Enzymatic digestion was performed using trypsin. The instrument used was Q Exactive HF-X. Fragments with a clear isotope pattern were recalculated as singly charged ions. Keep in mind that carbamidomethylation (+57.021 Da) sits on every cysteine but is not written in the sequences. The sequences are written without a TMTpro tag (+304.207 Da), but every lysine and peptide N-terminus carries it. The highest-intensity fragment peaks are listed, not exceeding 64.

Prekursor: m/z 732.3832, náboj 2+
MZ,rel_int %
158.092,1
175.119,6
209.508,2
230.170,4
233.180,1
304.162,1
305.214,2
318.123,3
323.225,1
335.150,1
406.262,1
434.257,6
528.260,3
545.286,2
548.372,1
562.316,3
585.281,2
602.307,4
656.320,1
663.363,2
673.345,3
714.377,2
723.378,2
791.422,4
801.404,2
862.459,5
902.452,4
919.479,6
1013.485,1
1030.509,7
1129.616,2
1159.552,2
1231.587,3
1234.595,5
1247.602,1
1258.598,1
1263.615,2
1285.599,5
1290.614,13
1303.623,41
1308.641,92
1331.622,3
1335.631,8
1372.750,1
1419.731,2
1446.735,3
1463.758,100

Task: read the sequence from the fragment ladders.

The neutral mass is 1462.752 Da for the 2+ precursor at m/z 732.3832.

From a start of water plus a proton (19.018), the y ions read from the C-terminal end:
y1 175.119: +156.101 = R
y2 335.150: +160.031 = C(+57.02)
y4 545.286: +210.136 = perhaps L/I + P (order unknown)
y5 602.307: +57.021 = G
y6 673.345: +71.038 = A
y7 801.404: +128.059 = Q
y8 902.452: +101.048 = T
y9 1030.509: +128.057 = Q
Delta mass, final y ion to intact peptide (MH+): 433.25 = E with the terminal +304.21

b series from the N-terminal end, starting value H+ (1.007):
b1 434.257: +433.250 = E with the terminal +304.21
b2 562.316: +128.059 = Q
b3 663.363: +101.047 = T
b4 791.422: +128.059 = Q
b5 862.459: +71.037 = A
b6 919.479: +57.020 = G
b8 1129.616: +210.137 = perhaps L/I + P (order unknown)
Mass difference, last b ion to MH+ minus H2O: 316.13 = perhaps C(+57.02) + R (order unknown)

Reading, N- to C-terminus: EQTQAG[210.137 Da]CR (unresolved stretches are given as masses).

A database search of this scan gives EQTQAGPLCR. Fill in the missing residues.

210.137 = PL (calculated 210.137)
Total: 1462.752 Da calculated, 1462.752 Da from the precursor.

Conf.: confident, 99%
Matched peaks:
158.092,y1-NH3
175.119,y1
305.214,whole tag
318.123,y2-NH3
335.150,y2
406.262,a1
434.257,b1
528.260,y4-NH3
545.286,y4
562.316,b2
585.281,y5-NH3
602.307,y5
656.320,y6-NH3
663.363,b3
673.345,y6
723.378,prec-H2O^2
791.422,b4
801.404,y7
862.459,b5
902.452,y8
919.479,b6
1013.485,y9-NH3
1030.509,y9
1129.616,b8
1463.758,prec